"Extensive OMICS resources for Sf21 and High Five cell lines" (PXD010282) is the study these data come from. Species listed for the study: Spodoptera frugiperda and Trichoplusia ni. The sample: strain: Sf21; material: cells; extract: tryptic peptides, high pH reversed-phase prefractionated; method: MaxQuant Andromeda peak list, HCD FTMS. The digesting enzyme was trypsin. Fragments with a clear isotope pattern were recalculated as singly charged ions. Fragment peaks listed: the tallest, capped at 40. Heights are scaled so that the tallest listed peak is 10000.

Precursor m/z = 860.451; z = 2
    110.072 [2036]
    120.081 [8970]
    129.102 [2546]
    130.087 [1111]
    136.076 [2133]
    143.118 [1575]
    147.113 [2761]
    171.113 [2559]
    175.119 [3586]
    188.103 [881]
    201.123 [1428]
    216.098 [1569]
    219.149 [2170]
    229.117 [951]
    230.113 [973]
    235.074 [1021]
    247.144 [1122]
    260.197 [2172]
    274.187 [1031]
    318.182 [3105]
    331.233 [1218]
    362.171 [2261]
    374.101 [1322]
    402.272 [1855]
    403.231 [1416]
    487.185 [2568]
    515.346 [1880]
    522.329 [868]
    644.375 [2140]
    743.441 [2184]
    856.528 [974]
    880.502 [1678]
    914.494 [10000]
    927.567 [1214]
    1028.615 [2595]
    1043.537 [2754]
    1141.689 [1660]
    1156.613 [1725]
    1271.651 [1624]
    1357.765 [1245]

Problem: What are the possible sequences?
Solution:
- NTM(+15.99)SELTANNILAALK (prob. 0.99)

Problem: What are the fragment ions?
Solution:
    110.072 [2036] n/a
    120.081 [8970] n/a
    129.102 [2546] y1-H2O
    130.087 [1111] y1-NH3
    136.076 [2133] n/a
    143.118 [1575] n/a
    147.113 [2761] y1
    171.113 [2559] n/a
    175.119 [3586] n/a
    188.103 [881] a2
    201.123 [1428] n/a
    216.098 [1569] b2
    219.149 [2170] n/a
    229.117 [951] n/a
    230.113 [973] n/a
    235.074 [1021] n/a
    247.144 [1122] n/a
    260.197 [2172] y2
    274.187 [1031] n/a
    318.182 [3105] n/a
    331.233 [1218] y3
    362.171 [2261] n/a
    374.101 [1322] n/a
    402.272 [1855] y4
    403.231 [1416] n/a
    487.185 [2568] n/a
    515.346 [1880] y5
    522.329 [868] n/a
    644.375 [2140] n/a
    743.441 [2184] n/a
    856.528 [974] y8
    880.502 [1678] n/a
    914.494 [10000] n/a
    927.567 [1214] y9
    1028.615 [2595] y10
    1043.537 [2754] n/a
    1141.689 [1660] y11
    1156.613 [1725] n/a
    1271.651 [1624] n/a
    1357.765 [1245] y13

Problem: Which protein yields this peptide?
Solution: Glyoxylate reductase/hydroxypyruvate reductase (SFRICE_025574, A0A2H1WZW6, Spodoptera frugiperda), residues 322 to 337; number of other genes with the same peptide: 1.

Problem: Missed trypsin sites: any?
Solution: Count: 0.

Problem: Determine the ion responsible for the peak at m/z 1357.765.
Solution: The peak at m/z 1357.765 is the ion y13, which here means the last 13 residues (SELTANNILAALK), charge 1+.